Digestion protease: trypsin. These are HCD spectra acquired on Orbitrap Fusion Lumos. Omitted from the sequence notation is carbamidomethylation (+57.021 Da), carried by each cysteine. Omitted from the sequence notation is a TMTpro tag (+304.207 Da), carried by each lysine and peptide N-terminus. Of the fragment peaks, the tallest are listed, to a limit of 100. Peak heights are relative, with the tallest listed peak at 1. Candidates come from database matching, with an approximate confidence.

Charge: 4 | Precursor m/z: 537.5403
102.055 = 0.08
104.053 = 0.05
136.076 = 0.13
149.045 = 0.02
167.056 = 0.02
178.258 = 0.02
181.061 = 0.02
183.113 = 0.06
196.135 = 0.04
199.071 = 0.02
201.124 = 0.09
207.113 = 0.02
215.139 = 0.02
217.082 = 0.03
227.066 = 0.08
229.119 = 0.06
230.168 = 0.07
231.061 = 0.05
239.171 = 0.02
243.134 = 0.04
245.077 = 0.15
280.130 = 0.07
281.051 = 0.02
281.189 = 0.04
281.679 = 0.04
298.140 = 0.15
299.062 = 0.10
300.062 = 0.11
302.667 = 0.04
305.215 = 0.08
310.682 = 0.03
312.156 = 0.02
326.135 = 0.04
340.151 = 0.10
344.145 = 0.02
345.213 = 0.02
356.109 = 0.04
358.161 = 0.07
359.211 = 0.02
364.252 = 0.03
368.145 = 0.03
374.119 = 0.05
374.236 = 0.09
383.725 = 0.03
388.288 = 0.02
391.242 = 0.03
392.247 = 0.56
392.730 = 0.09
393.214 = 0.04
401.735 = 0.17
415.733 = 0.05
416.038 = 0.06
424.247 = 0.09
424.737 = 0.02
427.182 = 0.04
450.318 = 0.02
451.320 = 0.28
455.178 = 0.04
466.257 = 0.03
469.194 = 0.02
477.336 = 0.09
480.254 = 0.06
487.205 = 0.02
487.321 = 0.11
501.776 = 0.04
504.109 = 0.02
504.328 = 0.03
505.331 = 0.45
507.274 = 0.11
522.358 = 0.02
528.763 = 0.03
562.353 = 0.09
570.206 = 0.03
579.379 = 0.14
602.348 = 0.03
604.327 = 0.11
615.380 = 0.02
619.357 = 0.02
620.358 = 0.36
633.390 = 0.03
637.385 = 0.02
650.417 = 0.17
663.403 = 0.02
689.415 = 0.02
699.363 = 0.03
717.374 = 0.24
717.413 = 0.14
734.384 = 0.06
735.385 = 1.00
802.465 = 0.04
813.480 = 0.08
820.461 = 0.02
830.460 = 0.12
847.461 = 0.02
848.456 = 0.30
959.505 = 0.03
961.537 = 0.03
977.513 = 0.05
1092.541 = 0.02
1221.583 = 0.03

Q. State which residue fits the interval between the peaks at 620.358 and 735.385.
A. Between the peaks lies a gap of 115.027, matching aspartate (D), for which the residue mass is 115.027.

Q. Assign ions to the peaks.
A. 102.055 immonium E, 136.076 immonium Y, 201.124 int. ID-CO, 215.139 int. LE-CO, 217.082 int. ED-CO, 227.066 int. ED-H2O, 229.119 int. ID, 231.061 int. DD, 243.134 int. LE, 245.077 int. ED, 281.679 y2-NH3++, 305.215 whole tag, 340.151 int. DLE-H2O, 344.145 int. IDD, 356.109 int. EDE-H2O, 358.161 int. DLE, 364.252 a1, 374.119 int. EDE, 392.247 b1, 451.320 y1, 477.336 a2, 487.205 int. LEDE, 487.321 b2-H2O, 505.331 b2, 562.353 y2-NH3, 579.379 y2, 602.348 b3-H2O, 620.358 b3, 633.390 y3-NH3, 650.417 y3, 717.374 b4-H2O, 735.385 b4, 813.480 y4, 830.460 b5-H2O, 959.505 b6-H2O, 977.513 b6, 1092.541 b7, 1221.583 b8

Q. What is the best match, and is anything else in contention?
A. SIDDLEDELYAQK
How sure: confident
Close rivals: none in contention

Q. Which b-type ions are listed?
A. b1, b2, b3, b4, b6, b7 and b8.

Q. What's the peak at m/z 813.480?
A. m/z 813.480 = y4; the last 4 residues (YAQK), charge 1+.

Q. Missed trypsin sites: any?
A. Zero missed sites.

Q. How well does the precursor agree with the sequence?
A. The m/z calculates to 537.5395, so the error is +1.4 ppm.